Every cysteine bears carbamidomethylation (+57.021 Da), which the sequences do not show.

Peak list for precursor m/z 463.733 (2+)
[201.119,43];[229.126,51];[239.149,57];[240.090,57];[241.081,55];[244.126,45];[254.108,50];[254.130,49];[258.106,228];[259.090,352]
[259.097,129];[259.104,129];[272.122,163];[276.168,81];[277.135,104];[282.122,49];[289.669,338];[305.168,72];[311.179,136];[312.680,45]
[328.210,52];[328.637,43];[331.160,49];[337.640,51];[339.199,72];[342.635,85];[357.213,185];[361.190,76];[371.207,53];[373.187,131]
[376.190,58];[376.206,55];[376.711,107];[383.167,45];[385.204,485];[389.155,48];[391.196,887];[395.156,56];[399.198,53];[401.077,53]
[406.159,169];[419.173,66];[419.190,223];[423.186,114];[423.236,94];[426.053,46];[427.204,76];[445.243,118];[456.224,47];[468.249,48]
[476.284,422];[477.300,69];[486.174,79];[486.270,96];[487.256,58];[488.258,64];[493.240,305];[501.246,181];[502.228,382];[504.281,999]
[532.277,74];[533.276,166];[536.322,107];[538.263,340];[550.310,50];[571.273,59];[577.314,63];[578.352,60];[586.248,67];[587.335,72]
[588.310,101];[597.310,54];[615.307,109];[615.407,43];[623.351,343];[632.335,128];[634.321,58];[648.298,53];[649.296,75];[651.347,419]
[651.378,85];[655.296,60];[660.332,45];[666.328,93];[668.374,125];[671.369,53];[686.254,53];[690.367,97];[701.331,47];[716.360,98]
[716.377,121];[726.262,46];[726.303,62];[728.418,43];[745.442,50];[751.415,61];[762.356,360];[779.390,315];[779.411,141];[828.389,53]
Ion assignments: 423.186 (y3 +FQE) | 779.390 (y6 +KDI) | 276.168 (b2 +FK) | 391.196 (b3 +D) | 504.281 (b4 +I) | 651.347 (b5 +F) | 779.411 (b6 +Q) | 258.106 (y2-H2O) | 259.090 (y2-NH3) | 406.159 (y3-NH3) | 373.187 (b3-H2O) | 486.270 (b4-H2O) | 487.256 (b4-NH3) | 634.321 (b5-NH3) | 476.284 (a4) | 623.351 (a5) | 751.415 (a6) | 357.213 (KDI internal)
Putative peptide: FKDIFQE
Match confidence: very high
Alternatives: -
Intensity explained: 39%
Protein match: Isocitrate dehydrogenase [NADP] (CCNA_02607, A0A0H3C9I5)
Neutral mass: 925.451 Da
Specificity: one end was not made by the enzyme

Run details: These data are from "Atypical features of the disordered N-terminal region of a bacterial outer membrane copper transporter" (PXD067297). Sampled organism(s): Caulobacter vibrioides NA1000. Digest: trypsin. The instrument was timsTOF Pro.